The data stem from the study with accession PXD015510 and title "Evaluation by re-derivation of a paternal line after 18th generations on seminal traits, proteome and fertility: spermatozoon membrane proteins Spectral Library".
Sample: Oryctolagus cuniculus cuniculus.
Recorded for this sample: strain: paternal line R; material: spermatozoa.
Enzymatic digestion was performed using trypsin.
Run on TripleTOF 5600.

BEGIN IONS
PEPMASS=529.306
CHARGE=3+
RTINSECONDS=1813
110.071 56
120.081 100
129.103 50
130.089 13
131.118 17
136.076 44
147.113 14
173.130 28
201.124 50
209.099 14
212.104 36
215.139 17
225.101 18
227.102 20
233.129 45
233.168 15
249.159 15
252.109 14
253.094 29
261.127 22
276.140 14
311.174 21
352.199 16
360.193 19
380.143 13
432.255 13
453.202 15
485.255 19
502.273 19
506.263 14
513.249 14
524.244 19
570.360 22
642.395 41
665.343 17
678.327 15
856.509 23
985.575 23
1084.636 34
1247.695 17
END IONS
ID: LQPYVETLPLKER (98%)
Modified residues: none
Chemical formula: C73H120N18O21
Monoisotopic mass: 1584.8875 Da
Intensity explained: 23%
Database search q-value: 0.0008
Protein: Bactericidal permeability-increasing protein (BPI, Q28739)
Position in protein: 175-187
Order taken from the database: L1-P3, T7-L8, P9-L10, K11-R13
What each peak is:
mz,ion
136.08,Imm-Y
360.19,int(PYV)
432.26,y3
502.27,b4
642.40,y5
856.51,y7
985.58,y8
1084.64,y9
1247.70,y10